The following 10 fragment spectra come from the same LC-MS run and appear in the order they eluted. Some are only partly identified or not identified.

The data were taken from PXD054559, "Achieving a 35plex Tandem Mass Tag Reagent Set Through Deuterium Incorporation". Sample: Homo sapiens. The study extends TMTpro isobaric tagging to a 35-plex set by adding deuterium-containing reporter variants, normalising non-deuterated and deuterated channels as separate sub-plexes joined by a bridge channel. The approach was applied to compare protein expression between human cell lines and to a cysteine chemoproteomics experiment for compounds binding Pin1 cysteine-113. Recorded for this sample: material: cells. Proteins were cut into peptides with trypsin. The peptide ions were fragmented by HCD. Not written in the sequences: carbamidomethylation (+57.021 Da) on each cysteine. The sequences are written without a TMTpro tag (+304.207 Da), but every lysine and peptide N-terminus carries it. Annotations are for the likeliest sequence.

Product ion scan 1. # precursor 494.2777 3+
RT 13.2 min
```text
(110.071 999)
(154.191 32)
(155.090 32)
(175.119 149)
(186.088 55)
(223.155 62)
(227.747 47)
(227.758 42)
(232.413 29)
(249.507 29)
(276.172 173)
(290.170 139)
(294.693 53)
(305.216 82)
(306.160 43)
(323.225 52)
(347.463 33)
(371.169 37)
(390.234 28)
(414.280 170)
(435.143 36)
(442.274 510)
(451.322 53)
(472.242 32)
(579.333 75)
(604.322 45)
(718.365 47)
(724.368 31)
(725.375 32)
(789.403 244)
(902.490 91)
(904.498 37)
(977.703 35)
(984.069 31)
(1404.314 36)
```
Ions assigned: 175.119 is y1+, 306.160 is y2+, 604.322 is y5+, 718.365 is y6+, 789.403 is y7+, 902.490 is y8+, 442.274 is b1+, 579.333 is b2+, 290.170 is b2++, 414.280 is a1+, 186.088 is int(AN), 371.169 is int(ANAN), 110.071 is immonium H, 305.216 is tag ion
Top hit: HHIANANLMR
Confidence: 90%
Elemental formula: C57[13C]7H106N20[15N]2O16S | Explained intensity: 74% | Protein's organism: Homo sapiens

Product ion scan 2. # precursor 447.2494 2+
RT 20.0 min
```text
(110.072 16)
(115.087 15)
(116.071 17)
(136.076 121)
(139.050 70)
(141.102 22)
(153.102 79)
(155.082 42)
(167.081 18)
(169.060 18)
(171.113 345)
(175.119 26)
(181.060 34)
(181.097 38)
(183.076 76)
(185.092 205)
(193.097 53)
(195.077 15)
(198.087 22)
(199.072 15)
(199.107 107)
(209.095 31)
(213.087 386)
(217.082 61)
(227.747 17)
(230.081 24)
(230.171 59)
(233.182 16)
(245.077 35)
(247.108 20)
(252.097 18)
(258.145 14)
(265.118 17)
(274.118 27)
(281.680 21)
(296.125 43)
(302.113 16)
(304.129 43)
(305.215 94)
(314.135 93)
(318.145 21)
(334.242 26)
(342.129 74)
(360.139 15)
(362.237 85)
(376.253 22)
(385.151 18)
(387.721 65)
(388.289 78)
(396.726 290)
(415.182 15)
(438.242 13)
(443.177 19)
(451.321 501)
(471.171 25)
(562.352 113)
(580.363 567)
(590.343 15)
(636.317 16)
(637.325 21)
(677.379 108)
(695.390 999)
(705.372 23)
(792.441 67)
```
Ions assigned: none
Top hit: no confident match

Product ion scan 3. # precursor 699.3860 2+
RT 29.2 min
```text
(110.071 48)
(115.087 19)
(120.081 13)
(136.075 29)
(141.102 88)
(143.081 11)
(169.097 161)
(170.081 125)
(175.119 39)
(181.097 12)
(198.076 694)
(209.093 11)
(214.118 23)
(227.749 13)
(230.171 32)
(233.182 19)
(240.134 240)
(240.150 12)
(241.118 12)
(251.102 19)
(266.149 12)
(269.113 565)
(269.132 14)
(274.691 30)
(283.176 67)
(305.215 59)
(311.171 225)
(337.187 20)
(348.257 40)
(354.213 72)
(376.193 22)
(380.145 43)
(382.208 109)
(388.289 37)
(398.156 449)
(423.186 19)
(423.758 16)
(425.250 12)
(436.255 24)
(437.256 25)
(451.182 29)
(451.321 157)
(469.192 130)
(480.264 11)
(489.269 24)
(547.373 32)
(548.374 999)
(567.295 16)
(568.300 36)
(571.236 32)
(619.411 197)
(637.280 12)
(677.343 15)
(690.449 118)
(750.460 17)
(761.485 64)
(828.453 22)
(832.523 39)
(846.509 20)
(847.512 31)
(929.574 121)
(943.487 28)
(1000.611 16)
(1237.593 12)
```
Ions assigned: none
Top hit: unidentified

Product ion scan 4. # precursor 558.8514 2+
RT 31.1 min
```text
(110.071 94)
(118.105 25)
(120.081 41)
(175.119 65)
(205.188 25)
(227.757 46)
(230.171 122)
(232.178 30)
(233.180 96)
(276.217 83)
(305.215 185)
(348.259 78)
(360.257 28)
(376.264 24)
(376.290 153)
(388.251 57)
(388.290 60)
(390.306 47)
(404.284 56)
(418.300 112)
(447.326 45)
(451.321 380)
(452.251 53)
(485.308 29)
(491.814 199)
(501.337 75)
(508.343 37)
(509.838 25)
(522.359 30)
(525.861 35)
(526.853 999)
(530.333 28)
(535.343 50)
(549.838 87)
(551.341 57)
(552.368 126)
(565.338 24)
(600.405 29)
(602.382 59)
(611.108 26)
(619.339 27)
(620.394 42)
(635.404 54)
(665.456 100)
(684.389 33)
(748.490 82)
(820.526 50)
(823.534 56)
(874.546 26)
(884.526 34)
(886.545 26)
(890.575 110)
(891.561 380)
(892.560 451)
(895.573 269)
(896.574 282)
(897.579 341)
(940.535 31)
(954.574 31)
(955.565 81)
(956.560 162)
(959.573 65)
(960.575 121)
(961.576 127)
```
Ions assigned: none
Top hit: no reliable match

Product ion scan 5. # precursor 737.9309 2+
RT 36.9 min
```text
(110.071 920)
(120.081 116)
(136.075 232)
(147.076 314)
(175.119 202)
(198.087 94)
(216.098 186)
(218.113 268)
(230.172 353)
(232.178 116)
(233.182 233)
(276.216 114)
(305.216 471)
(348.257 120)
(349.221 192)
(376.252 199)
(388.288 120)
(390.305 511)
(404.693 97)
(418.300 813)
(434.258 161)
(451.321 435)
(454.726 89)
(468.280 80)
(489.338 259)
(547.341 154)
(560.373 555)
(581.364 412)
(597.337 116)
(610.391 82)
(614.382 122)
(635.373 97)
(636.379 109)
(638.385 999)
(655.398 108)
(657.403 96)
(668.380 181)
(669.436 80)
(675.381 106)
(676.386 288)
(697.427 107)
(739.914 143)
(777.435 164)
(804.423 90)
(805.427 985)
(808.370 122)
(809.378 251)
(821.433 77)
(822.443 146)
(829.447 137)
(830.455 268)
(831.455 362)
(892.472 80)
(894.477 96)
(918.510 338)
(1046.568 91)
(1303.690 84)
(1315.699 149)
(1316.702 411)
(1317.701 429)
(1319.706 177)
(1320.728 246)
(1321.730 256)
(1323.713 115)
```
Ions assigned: none
Top hit: not identified

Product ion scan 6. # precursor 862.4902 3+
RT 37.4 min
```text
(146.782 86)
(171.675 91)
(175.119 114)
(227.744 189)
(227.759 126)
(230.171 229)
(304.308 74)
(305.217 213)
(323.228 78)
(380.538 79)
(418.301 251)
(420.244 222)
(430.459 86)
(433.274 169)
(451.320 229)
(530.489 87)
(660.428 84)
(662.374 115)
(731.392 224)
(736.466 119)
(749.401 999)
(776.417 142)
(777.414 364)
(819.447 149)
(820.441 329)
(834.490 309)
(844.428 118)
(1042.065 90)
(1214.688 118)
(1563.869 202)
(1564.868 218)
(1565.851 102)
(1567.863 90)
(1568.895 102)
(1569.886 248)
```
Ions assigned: none
Top hit: unidentified

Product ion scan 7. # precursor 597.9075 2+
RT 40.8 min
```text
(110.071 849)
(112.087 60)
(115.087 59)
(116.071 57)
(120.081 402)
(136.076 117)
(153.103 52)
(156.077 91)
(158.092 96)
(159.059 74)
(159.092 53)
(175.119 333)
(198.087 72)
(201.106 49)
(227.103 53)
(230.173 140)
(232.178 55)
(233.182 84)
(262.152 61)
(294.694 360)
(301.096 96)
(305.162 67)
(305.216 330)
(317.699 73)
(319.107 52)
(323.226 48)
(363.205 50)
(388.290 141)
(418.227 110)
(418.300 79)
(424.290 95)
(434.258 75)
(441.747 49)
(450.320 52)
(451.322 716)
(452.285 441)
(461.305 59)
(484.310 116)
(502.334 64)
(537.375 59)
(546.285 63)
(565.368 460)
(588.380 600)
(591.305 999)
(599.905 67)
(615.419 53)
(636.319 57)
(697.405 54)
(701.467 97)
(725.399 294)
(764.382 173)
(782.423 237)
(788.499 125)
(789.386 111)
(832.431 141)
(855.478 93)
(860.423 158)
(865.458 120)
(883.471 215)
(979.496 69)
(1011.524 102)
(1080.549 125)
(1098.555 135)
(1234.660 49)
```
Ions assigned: none
Top hit: no reliable match

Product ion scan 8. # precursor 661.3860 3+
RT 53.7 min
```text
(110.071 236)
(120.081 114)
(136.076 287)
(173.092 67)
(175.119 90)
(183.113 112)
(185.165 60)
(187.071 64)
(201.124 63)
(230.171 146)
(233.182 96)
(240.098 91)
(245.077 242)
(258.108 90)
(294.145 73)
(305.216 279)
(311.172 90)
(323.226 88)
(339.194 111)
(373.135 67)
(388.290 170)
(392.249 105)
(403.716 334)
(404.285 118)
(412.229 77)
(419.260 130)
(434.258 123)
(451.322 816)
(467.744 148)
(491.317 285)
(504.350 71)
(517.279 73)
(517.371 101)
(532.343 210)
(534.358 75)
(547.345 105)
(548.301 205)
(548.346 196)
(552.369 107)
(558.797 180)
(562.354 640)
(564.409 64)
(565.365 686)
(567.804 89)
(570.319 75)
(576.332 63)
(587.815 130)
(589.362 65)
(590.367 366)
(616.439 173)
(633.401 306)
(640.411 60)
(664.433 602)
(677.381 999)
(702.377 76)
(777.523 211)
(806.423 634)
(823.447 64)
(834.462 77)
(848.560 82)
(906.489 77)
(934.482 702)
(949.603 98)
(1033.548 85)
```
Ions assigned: none
Top hit: unassigned

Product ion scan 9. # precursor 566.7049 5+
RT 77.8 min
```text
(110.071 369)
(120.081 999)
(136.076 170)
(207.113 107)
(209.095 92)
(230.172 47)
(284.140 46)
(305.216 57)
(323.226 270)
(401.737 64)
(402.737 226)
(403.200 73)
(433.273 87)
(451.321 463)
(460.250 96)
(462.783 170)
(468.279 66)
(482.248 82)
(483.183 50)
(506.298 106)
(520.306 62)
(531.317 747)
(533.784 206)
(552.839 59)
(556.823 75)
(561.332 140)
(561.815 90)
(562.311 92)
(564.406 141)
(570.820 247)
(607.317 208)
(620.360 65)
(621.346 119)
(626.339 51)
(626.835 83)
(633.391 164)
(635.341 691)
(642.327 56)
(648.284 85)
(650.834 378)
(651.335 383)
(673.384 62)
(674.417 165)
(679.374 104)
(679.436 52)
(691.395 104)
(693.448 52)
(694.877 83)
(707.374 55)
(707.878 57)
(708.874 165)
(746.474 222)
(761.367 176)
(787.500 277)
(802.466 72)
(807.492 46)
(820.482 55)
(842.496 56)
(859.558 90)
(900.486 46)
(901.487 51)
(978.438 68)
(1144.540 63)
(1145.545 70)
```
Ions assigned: none
Top hit: no reliable match

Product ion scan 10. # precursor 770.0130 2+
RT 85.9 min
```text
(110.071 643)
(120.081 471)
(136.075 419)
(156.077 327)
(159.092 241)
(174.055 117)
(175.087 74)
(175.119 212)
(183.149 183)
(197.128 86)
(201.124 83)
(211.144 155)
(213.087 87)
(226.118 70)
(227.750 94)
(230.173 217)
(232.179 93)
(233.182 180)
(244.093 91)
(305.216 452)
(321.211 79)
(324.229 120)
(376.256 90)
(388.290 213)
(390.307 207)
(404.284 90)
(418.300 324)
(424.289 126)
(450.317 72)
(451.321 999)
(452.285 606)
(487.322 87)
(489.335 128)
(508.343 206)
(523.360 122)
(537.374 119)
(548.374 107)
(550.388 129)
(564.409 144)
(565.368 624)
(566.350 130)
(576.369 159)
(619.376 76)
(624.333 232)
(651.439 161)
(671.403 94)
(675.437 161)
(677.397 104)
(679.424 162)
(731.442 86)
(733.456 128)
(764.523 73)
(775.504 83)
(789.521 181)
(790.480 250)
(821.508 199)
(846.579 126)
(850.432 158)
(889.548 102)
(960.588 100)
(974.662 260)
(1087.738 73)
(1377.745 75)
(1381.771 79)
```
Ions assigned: 451.321 is y1+, 550.388 is y2+, 651.439 is y3+, 764.523 is y4+, 974.662 is y6+, 1087.738 is y7+, 452.285 is b1+, 565.368 is b2+, 775.504 is b4+, 424.289 is a1+, 537.374 is a2+, 324.229 is int(IPL), 120.081 is immonium F, 305.216 is tag ion
Top hit: FIPLITVK
Confidence: 80%